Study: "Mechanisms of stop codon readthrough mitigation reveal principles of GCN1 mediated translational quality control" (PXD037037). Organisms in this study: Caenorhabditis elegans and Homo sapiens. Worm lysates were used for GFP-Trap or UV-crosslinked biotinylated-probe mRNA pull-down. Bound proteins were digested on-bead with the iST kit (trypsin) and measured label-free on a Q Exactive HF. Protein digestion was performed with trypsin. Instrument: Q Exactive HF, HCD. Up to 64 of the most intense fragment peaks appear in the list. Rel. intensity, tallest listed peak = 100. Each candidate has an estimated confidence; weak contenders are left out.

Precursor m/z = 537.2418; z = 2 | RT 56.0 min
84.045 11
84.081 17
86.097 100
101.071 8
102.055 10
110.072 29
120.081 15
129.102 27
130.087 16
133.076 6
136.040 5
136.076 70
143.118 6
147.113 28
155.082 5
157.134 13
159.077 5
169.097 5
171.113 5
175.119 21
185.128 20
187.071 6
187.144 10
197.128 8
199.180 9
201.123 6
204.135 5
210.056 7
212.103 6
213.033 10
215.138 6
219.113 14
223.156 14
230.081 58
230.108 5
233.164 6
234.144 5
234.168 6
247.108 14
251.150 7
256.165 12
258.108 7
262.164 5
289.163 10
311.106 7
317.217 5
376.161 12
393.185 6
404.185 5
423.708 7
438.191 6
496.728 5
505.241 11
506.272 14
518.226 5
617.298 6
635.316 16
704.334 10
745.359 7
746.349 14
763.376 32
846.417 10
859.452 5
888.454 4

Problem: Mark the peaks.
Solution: 84.045 -> Imm-E-18, 86.097 -> Imm-L/I, 101.071 -> Imm-Q, 102.055 -> Imm-E, 136.076 -> Imm-Y, 175.119 -> y1, 247.108 -> b2-64, 311.106 -> b2, 376.161 -> y2-17, 393.185 -> y2, 505.241 -> prec-64^2+, 506.272 -> y3, 518.226 -> internal-M[+15.9949]QEI, 617.298 -> b5-64, 635.316 -> y4, 745.359 -> y5-18, 746.349 -> y5-17, 763.376 -> y5, 846.417 -> y6-64

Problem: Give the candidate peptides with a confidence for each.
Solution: YM[+15.9949]QEIW[+31.9898]R, strong, 90%

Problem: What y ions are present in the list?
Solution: y1, y2, y3, y4 and y5.